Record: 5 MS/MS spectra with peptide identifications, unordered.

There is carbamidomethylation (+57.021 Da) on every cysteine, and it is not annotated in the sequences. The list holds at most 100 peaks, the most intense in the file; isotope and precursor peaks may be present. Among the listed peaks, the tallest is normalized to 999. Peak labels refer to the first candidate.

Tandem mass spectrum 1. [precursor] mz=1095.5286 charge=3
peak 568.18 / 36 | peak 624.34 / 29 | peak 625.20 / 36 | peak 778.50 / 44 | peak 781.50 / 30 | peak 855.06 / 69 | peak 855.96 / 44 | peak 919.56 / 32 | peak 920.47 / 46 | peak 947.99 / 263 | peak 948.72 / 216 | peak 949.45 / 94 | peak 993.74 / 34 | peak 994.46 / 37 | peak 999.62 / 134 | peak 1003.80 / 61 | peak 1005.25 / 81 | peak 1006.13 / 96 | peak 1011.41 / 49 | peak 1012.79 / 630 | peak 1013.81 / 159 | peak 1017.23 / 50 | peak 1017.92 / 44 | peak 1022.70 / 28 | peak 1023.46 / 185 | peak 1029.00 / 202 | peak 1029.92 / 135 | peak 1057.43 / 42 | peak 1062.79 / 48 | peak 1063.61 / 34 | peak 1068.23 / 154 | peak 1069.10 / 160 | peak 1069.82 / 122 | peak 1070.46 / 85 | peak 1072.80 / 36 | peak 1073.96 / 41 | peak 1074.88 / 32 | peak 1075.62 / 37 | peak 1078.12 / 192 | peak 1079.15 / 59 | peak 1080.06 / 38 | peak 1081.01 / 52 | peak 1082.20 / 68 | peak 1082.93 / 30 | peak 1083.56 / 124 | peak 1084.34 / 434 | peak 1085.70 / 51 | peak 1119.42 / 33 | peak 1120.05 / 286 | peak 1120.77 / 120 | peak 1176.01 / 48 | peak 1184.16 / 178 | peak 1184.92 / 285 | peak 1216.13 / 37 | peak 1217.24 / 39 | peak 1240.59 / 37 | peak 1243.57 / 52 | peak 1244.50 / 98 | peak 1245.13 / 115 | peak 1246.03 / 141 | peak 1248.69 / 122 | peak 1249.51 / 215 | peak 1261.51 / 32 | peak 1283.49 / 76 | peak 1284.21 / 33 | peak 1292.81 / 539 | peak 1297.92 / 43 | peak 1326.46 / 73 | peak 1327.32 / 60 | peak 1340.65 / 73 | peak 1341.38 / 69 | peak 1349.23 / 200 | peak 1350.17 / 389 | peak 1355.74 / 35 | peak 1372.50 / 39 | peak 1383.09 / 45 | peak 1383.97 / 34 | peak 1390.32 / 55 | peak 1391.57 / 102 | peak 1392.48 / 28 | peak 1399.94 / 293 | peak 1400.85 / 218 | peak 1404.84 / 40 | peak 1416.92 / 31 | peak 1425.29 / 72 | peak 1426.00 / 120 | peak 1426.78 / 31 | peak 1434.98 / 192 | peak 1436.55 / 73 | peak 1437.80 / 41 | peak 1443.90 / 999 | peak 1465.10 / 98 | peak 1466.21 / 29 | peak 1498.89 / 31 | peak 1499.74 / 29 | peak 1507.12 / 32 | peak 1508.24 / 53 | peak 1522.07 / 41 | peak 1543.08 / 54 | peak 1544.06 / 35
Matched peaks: 855.06 y15²⁺, 947.99 y17²⁺, 1012.79 y18²⁺, 1069.10 y19²⁺, 1120.05 y20²⁺, 1184.16 y21²⁺, 1248.69 y22²⁺, 1349.23 y24²⁺, 1399.94 y25²⁺, 1005.25 y27³⁺, 1029.00 y28³⁺, 1261.51 b12, 1246.03 b24²⁺, 1425.29 b27²⁺, 1243.57 b12-H2O, 1244.50 b12-NH3
Peptide call: VTAQSTNSEETIEGEFNTVLLAVGRDSCTR, probability 0.99
PTMs: only the fixed ones | Molecular formula: C135H222N40O53S | Error: +0.4 ppm | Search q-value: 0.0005 | From protein: Thioredoxin reductase 1, cytoplasmic (Txnrd1, Q9JMH6) | Position in protein: 383-412

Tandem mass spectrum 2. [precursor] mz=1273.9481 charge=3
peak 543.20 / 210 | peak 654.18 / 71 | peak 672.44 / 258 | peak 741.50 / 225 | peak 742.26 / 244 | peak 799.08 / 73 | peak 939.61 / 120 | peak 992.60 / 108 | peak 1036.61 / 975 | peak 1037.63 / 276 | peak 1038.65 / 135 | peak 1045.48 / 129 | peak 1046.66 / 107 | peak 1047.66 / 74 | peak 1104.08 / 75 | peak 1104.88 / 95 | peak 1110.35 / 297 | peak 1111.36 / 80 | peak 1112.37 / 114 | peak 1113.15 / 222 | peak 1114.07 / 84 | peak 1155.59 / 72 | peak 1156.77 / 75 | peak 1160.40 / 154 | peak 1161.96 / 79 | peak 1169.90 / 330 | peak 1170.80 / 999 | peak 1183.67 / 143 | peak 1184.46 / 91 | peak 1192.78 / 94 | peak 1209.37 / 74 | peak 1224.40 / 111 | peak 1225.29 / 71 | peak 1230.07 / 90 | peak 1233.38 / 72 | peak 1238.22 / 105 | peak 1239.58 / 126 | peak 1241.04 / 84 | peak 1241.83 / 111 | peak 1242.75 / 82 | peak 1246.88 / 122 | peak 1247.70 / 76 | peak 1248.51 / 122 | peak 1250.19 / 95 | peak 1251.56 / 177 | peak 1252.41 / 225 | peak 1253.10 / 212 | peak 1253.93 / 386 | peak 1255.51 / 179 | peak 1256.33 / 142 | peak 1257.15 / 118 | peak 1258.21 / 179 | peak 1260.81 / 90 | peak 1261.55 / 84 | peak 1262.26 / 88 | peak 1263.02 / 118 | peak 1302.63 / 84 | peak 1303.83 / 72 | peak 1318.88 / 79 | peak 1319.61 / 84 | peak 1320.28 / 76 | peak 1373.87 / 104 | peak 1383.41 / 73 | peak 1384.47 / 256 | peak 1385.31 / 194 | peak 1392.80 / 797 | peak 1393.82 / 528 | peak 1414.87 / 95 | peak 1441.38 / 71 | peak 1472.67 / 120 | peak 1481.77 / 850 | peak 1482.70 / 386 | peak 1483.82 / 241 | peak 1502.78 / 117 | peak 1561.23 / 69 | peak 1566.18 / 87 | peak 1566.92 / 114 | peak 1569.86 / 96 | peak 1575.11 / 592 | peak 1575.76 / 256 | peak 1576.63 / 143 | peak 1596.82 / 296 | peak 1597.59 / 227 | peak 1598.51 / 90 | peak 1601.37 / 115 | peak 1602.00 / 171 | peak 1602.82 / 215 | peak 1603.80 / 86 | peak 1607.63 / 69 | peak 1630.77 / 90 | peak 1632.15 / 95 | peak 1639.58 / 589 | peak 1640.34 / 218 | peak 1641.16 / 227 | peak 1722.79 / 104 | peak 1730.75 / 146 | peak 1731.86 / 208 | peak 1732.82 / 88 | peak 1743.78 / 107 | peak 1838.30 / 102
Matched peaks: 672.44 y6, 939.61 y9, 1036.61 y10, 1183.67 y11, 1481.77 y14, 741.50 y14²⁺, 1596.82 y15, 799.08 y15²⁺, 1743.78 y16, 1045.48 y19²⁺, 1110.35 y20²⁺, 1224.40 y22²⁺, 1414.87 y25²⁺, 1569.86 y28²⁺, 992.60 b9, 1155.59 b10, 1373.87 b12, 1502.78 b13, 1602.00 b14, 1169.90 b20²⁺, 1262.26 b22²⁺, 1392.80 b24²⁺, 1441.38 b25²⁺, 1575.11 b28²⁺, 1639.58 b29²⁺, 1037.63 y10 isotope, 1482.70 y14 isotope
Peptide call: LVLNKNPVNYFAEVEQM(ox)AFDPSNM(ox)PPGIEPSPDK, probability 0.99
PTMs: oxidation on M17 and oxidation on M24 | Molecular formula: C170H259N41O55S2 | Error: +1.4 ppm | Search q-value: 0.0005 | From protein: Catalase (Cat, P24270) | Position in protein: 316-349

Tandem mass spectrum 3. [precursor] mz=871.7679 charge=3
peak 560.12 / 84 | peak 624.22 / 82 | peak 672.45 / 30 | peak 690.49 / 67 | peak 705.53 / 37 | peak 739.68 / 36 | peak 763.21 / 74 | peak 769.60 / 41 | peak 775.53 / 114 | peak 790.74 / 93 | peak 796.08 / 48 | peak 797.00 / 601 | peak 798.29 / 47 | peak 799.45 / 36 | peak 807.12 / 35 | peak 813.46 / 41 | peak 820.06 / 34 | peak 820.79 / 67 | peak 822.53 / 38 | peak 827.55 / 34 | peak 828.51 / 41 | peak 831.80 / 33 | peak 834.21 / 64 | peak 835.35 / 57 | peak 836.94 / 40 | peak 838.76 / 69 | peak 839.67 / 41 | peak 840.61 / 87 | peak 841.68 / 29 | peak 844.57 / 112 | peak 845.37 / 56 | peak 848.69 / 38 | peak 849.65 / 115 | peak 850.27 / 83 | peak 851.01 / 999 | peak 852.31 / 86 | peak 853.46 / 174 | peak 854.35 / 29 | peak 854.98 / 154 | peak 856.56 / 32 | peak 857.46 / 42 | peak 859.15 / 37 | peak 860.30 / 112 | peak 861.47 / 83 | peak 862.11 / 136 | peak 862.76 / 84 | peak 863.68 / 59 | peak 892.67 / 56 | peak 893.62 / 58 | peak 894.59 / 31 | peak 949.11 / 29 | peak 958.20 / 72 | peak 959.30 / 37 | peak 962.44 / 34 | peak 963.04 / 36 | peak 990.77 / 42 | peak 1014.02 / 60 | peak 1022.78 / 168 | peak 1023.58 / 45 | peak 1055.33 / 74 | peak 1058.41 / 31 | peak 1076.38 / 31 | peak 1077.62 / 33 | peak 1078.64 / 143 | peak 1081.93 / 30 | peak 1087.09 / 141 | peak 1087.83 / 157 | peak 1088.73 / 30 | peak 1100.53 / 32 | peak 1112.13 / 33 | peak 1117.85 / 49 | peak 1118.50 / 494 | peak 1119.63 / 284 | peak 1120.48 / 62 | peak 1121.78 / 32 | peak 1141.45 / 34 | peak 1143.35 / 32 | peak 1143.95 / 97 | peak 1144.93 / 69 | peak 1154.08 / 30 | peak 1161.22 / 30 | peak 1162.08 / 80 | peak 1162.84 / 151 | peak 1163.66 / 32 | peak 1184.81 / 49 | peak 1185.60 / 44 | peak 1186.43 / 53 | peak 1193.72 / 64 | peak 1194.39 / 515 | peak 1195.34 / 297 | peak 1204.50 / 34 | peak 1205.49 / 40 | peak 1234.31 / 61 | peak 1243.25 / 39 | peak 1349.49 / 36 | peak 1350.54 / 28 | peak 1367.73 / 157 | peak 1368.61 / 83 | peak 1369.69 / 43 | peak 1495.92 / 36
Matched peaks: 690.49 y6, 1118.50 y10, 624.22 y11²⁺, 1022.78 y17²⁺, 1087.09 y18²⁺, 1143.95 y19²⁺, 1194.39 y20²⁺, 828.51 b7, 1076.38 b9, 1204.50 b10, 1367.73 b11, 797.00 b13²⁺, 1100.53 y10-H2O, 1119.63 y10 isotope, 1368.61 b11 isotope
Peptide call: LITLEEEM(ox)TKYKPESDELTAEK, probability 0.99
PTMs: oxidation on M8 | Molecular formula: C113H185N25O43S | Error: +1.5 ppm | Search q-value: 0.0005 | From protein: Protein disulfide-isomerase (P4hb, P09103) | Position in protein: 319-340

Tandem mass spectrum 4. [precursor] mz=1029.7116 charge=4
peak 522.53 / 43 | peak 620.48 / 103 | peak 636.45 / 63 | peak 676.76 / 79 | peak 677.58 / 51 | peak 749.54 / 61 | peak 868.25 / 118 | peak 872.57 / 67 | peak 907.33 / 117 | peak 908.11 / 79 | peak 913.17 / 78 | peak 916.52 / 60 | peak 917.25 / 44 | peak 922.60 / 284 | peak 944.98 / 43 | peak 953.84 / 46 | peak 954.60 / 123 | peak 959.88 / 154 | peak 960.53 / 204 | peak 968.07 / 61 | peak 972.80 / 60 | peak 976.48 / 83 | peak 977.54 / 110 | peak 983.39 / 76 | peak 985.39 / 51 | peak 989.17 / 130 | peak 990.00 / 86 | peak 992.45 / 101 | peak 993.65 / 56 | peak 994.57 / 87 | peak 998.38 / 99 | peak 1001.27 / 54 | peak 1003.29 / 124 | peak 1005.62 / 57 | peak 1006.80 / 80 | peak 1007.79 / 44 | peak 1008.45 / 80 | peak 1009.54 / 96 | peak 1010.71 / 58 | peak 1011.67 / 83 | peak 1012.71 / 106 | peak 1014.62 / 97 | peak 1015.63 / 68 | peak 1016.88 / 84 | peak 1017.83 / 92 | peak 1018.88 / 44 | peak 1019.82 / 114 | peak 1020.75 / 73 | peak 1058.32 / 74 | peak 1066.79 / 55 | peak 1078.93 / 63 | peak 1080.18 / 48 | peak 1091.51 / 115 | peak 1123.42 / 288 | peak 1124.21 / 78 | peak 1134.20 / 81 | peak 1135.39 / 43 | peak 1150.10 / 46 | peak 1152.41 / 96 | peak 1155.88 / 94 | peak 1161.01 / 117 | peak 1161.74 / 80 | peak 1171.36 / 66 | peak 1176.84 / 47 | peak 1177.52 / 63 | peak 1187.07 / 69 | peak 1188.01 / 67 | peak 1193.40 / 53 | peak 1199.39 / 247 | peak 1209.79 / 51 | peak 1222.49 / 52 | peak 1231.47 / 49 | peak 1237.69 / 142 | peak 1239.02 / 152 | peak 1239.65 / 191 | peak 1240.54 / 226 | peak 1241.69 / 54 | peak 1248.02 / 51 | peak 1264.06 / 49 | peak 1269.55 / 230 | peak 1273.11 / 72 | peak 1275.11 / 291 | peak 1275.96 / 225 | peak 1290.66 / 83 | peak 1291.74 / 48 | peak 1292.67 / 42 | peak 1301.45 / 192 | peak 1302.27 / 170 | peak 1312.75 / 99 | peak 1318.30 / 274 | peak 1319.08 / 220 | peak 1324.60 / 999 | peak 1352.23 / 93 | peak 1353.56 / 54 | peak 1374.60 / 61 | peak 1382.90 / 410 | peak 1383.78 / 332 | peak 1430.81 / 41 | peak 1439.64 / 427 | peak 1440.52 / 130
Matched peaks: 636.45 y5, 749.54 y6, 992.45 y8, 1152.41 y9, 1239.65 y10, 620.48 y10²⁺, 1324.60 y34³⁺, 998.38 b9, 1240.54 b11, 1301.45 b24²⁺, 1382.90 b25²⁺, 1123.42 b30³⁺, 1161.01 b31³⁺, 1275.11 b34³⁺, 959.88 b26³⁺ or y25³⁺, 1241.69 b11 isotope
Peptide call: GSVSDEEM(ox)M(ox)ELREAFAKVDTDGNGYISCNELNDLFK, probability 0.99
PTMs: oxidation on M8 and oxidation on M9 | Molecular formula: C172H267N45O66S3 | Error: +2.2 ppm | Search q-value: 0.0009 | From protein: Plastin-2 (Lcp1, Q61233) | Position in protein: 4-39

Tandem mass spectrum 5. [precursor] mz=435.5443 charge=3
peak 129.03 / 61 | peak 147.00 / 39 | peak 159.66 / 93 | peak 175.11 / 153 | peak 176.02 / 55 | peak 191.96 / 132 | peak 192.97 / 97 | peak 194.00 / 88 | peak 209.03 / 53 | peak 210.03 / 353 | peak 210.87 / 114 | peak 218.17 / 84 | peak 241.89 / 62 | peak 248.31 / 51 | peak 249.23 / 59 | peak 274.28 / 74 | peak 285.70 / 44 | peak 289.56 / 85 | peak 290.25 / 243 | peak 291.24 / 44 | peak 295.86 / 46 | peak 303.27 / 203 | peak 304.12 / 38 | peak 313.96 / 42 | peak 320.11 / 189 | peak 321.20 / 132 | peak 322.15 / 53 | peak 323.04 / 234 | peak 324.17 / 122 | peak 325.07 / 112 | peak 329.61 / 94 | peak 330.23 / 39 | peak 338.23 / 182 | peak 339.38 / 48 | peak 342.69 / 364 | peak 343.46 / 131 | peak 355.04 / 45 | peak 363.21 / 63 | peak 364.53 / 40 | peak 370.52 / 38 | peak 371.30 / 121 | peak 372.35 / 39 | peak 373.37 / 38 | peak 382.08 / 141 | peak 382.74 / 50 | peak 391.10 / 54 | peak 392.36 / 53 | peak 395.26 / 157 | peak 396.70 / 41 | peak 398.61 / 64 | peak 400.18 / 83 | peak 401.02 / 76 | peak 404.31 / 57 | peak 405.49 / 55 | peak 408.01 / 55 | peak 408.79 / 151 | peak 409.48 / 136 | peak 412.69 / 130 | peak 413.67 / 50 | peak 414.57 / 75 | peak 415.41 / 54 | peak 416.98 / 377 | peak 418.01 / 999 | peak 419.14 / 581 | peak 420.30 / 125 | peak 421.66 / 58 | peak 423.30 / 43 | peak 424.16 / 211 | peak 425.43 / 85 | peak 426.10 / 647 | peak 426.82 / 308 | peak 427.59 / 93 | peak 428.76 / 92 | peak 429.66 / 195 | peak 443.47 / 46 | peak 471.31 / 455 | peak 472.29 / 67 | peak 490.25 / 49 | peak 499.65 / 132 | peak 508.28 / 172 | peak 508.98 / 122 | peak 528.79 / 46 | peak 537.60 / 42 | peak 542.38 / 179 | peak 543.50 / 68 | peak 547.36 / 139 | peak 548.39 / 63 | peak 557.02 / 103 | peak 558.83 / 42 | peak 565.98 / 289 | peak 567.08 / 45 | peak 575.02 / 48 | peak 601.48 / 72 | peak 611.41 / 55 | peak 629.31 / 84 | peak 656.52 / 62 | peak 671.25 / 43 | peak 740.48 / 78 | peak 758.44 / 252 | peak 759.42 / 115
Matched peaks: 175.11 y1, 290.25 y2, 547.36 y4, 418.01 y7²⁺, 416.98 y10³⁺, 471.31 b4, 542.38 b5, 629.31 b6, 758.44 b7, 508.28 b9²⁺, 565.98 b10²⁺, 557.02 b10-H2O²⁺, 429.66 prec-H2O³⁺, 472.29 b4 isotope, 543.50 b5 isotope, 548.39 y4 isotope, 759.42 b7 isotope
Peptide call: GRQEASEKEDR, probability 0.99
PTMs: none | Molecular formula: C50H85N19O22 | Error: -0.4 ppm | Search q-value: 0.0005 | From protein: Leucine-rich repeat-containing protein 47 (Lrrc47, Q505F5) | Position in protein: 271-281

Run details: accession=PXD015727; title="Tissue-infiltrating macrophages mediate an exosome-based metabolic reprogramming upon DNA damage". The material is from Mus musculus. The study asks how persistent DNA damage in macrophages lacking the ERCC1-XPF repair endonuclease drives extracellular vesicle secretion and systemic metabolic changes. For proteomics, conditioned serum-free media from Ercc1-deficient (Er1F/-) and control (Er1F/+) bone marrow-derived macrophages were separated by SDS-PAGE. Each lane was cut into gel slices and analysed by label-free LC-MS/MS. Digestion protease: trypsin. The instrument was LTQ Orbitrap. Fragments were measured at unit resolution, so match them within 0.5 m/z.